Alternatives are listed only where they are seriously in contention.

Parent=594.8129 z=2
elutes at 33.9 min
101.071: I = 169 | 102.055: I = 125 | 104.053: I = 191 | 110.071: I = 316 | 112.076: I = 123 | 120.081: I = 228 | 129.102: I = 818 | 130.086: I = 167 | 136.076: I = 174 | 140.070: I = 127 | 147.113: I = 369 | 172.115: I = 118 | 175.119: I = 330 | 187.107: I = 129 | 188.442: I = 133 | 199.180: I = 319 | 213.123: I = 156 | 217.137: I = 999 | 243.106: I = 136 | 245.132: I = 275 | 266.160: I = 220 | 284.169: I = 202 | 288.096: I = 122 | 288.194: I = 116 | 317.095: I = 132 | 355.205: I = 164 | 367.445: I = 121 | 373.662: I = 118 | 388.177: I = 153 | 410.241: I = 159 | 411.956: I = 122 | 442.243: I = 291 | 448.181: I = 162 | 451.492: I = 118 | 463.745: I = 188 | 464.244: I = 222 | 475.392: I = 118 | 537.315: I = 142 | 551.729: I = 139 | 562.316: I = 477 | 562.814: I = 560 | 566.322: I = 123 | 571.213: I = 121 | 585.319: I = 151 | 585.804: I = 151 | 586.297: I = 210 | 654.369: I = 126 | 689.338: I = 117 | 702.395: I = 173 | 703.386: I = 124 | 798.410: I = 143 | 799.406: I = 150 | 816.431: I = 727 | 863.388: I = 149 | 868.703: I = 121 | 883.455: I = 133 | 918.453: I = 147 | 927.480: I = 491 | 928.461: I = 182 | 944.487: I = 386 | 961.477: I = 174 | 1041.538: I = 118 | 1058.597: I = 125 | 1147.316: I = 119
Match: MLQNFLSAHK
How sure: almost certain
Other possibilities: n/a
Chemical formula: C53H85N15O14S
Theoretical neutral mass: 1187.6121 Da
Matched intensity: 53%
Bonds covered: 7 of 9
Observed mass: 1187.611 Da
Order taken from the database: M1-L2, F5-L6
Explained peaks:
217.137,a2
129.102,y1-H2O
816.431,y7
927.480,y8-NH3
944.487,y8
147.113,y1
110.071,imm H
442.243,y4
245.132,b2
120.081,imm F
464.244,y8-NH3^2
266.160,y2-H2O
586.297,precursor-NH3^2
284.169,y2
104.053,imm M
463.745,y8-H2O^2
702.395,y6
101.071,imm Q
130.086,y1-NH3
355.205,y3
585.804,precursor-H2O^2
799.406,y7-NH3
537.315,y5-H2O
243.106,int QN

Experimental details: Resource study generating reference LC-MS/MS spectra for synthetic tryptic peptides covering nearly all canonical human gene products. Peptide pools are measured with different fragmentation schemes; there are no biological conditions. Recorded for this sample: run type: standard. Ion dissociation was performed by HCD. The peptides are synthetic standards.